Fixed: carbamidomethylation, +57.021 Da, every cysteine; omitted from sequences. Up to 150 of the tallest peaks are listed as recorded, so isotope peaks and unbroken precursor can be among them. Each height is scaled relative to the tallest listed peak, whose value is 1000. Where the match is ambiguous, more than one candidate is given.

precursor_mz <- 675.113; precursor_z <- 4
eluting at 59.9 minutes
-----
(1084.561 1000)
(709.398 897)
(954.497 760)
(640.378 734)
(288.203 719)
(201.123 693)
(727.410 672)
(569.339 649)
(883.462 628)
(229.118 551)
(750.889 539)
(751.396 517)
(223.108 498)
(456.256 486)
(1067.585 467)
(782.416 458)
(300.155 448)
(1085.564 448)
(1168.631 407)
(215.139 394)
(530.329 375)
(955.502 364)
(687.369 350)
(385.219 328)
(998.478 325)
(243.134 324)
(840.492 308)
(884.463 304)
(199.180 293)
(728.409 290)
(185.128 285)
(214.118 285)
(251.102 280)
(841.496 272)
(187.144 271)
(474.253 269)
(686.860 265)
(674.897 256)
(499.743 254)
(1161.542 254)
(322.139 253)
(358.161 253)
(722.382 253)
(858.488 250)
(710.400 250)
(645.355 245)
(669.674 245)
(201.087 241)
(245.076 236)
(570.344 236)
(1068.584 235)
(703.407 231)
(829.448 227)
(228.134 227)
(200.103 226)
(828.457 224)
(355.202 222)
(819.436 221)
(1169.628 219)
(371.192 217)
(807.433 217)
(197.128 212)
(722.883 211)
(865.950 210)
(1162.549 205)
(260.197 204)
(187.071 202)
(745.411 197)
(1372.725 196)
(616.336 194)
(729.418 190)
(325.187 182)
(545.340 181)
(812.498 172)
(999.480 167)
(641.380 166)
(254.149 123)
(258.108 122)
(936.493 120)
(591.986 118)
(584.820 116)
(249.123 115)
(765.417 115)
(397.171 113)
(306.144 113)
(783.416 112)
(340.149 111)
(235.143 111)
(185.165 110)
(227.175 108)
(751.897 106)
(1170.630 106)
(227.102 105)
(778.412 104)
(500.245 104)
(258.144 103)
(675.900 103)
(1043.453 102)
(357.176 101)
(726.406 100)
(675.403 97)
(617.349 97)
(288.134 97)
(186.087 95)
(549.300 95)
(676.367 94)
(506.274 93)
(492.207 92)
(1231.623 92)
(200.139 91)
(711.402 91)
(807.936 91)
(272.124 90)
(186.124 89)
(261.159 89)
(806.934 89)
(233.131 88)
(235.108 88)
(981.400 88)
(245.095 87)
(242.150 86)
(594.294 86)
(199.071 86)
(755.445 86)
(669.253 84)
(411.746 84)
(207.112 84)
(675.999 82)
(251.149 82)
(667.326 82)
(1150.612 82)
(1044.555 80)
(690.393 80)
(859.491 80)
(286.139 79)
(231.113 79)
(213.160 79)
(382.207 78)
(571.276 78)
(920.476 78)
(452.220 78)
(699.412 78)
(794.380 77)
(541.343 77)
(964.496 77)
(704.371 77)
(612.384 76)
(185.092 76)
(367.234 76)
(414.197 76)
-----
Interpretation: RLDAIASLEDLGAGFTLATHDLEIR
Chance of being right: 99%
Backbone bonds with an ion: 18 of 24; Protein: Transcription-repair-coupling factor (mfd, B6ERW6); Organism: Aliivibrio salmonicida; Measured neutral mass: 2696.423 Da
Fragment ions: 288.203: y2, 530.329: y4, 645.355: y5, 782.416: y6, 883.462: y7, 954.497: y8, 1067.585: y9, 1168.631: y10, 584.820: y10²⁺, 1372.725: y12, 686.860: y12²⁺, 722.382: y13²⁺, 750.889: y14²⁺, 807.433: y15²⁺, 385.219: b3, 456.256: b4, 569.339: b5, 640.378: b6, 727.410: b7, 840.492: b8, 1084.561: b10, 936.493: y8-H2O, 1150.612: y10-H2O, 709.398: b7-H2O, 355.202: b7-H2O²⁺, 411.746: b8-H2O²⁺, 541.343: a5, 612.384: a6, 699.412: a7, 812.498: a8, 185.128: AI internal, 186.087: GAG internal, 187.071: DA internal, 187.144: TL-CO internal, 197.128: TL-H2O internal, 201.123: SL internal, 215.139: TL internal, 229.118: LD internal, 231.113: FT-H2O internal, 242.150: LGA internal, 243.134: LE internal, 245.076: ED internal, 249.123: FT internal, 286.139: DLG internal, 288.134: GFT-H2O internal, 300.155: LDA internal, 306.144: GFT internal, 340.149: LED-H2O internal, 357.176: DLGA internal, 358.161: LED internal, 371.192: DAIA internal, 570.344: b5 iso1, 641.380: b6 iso1, 710.400: b7-H2O iso1, 711.402: b7-H2O iso2, 722.883: y13²⁺ iso1, 728.409: b7 iso1, 729.418: b7 iso2, 751.396: y14²⁺ iso1, 751.897: y14²⁺ iso2, 783.416: y6 iso1, 807.936: y15²⁺ iso1, 841.496: b8 iso1, 884.463: y7 iso1, 955.502: y8 iso1, 1068.584: y9 iso1, 1085.564: b10 iso1, 1169.628: y10 iso1, 1170.630: y10 iso2

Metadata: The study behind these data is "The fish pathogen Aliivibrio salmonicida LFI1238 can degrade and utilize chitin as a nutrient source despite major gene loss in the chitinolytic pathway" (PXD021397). Sample origin: Aliivibrio salmonicida LFI1238. Proteins were proteolysed with trypsin. Instrument: Q Exactive, HCD.